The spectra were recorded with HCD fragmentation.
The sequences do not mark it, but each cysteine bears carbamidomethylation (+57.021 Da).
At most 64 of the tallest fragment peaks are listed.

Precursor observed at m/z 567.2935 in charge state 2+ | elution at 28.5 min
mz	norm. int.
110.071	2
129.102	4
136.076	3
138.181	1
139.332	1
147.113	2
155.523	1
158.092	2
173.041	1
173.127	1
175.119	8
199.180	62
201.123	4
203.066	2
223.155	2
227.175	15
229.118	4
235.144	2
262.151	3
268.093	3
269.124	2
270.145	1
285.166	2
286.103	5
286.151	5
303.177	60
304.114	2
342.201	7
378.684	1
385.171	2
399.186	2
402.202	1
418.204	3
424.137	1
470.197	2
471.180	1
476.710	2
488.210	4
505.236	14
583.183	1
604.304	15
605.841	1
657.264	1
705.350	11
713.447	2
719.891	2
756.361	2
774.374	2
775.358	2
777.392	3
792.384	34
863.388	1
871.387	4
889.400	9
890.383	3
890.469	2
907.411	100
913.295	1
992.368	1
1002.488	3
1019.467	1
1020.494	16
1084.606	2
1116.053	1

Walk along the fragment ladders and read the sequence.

Charge 2+ and m/z 567.2935 put the neutral mass of the precursor at 1132.572 Da.

y ladder, starting at 19.018 for water plus a proton, read from the C-terminus:
y1 175.119: +156.101 = R
y2 303.177: +128.058 = Q
y3 418.204: +115.027 = D
y4 505.236: +87.032 = S
y5 604.304: +99.068 = V
y6 705.350: +101.046 = T
y7 792.384: +87.034 = S
y8 907.411: +115.027 = D
y9 1020.494: +113.083 = L/I
Intact peptide (MH+) less the final y ion: 113.09 = L/I

b series | from N-terminus | start H+ (1.007):
b2 227.175: +226.168 = a mass that would fit L/I + L/I
b3 342.201: +115.026 = D

Match: IIDSTVSDQR, calculated mass 1132.572 Da. Note that the steps do not separate L from I.

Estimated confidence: very strong, 99%
Labelled peaks: y8 (907.411), a2 (199.180), y2 (303.177), y7 (792.384), y9 (1020.494), y5 (604.304), b2 (227.175), y4 (505.236), y6 (705.350), y8-H2O (889.400), y1 (175.119), b3 (342.201), y2-NH3 (286.151), internal-DST-H2O (286.103), y4-NH3 (488.210), internal-ID (229.118), internal-TV (201.123), y3 (418.204), y8-NH3 (890.383), y9-H2O (1002.488), y1-NH3 (158.092), internal-DST (304.114), y7-H2O (774.374), internal-DS (203.066), y7-NH3 (775.358), y2-H2O (285.166), internal-TV-CO (173.127)